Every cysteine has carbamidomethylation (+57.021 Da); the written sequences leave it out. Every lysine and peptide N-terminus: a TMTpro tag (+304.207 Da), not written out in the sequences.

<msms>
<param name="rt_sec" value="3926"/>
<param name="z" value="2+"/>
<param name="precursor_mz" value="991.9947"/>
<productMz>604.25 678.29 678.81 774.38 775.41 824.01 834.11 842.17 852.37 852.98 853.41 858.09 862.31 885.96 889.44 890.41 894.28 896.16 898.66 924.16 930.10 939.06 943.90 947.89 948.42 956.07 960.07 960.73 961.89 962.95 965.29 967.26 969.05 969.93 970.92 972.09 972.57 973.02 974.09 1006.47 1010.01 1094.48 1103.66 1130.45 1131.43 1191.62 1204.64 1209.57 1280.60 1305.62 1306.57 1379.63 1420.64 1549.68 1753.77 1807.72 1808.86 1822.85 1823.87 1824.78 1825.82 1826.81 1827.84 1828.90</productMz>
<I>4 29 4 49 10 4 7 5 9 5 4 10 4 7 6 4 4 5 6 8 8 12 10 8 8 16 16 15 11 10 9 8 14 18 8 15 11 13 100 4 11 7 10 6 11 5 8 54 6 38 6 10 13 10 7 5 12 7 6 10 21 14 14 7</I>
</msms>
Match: EEDTTTIDAVSGLGDR [0.99]
Modified residues: only the fixed ones | Chemical formula: C75[13C]7H136N20[15N]2O34 | Calculated monoisotopic mass: 1981.9765 Da | Mass error: -0.8 ppm | Explained intensity: 36% | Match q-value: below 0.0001 | Organism: Streptomyces formicae | Order not fixed by the main ion series: T6-I7, S11-D15
Marked peaks:
y6: 604.25
y8: 774.38
y9: 889.44
y11: 1103.66
y12: 1204.64
y13: 1305.62
y14: 1420.64
y15: 1549.68
b3: 678.29
b7: 1094.48
b8: 1209.57
b9: 1280.60
b10: 1379.63
b15: 1808.86
b5-H2O: 862.31
b8-H2O: 1191.62
a5: 852.37
y8 iso1: 775.41
y13 iso1: 1306.57

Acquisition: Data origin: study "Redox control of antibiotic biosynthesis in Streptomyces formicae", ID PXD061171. The sample was sourced from Streptomyces formicae. Sample details: material: whole-cell biomass; medium: SFM agar; time: 5 days growth. The sample was digested using trypsin. Run on Orbitrap Eclipse, fragmented with CID. MS2 resolution: low (0.5 m/z tolerance).